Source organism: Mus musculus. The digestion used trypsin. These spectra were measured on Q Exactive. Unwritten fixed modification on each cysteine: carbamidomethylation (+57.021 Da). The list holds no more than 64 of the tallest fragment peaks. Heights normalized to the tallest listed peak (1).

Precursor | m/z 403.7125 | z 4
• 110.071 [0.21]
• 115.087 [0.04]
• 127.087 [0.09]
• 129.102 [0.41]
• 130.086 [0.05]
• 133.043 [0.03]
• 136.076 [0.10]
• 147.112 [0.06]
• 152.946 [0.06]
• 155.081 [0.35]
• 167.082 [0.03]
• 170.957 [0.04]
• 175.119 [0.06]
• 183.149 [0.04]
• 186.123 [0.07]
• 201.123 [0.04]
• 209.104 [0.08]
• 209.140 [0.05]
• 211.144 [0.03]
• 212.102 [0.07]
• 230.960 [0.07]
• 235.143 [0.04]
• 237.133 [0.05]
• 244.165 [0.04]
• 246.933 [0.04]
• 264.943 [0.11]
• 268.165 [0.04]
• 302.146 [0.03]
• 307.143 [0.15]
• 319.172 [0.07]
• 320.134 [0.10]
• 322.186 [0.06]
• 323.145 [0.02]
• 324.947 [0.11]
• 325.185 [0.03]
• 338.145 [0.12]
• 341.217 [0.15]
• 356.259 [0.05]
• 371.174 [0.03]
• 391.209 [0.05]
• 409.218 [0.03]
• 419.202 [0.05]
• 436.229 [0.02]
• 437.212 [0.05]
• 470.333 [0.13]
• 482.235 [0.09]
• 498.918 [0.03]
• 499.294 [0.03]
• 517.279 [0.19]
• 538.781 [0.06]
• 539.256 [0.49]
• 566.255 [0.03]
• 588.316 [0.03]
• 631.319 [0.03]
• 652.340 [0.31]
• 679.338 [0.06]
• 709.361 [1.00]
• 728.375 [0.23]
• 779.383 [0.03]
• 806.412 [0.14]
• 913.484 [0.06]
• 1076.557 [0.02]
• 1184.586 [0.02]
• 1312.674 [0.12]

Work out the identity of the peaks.
y1+ +K 147.112 | y2+ +C 307.143 | y4+ +PI 517.279 | y5+ +N 631.319 | y6+ +P 728.375 | y8+ +GK 913.484 | y9+ +Y 1076.557 | y9++ 538.781 | y10++ +V 588.316 | y11+ +H 1312.674 | b4+ 437.212 | y1-H2O+ 129.102 | y1-NH3+ 130.086 | b4-H2O+ 419.202 | a2+ 201.123 | a4+ 409.218 | parent++ 806.412 | internal EAH-H2O 320.134 | internal NPI 325.185 | internal EAH 338.145 | internal PIC 371.174 | H immonium 110.071 | C(cam) immonium 133.043 | Y immonium 136.076

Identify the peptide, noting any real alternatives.
  VEAHVYGKPNPICK 99%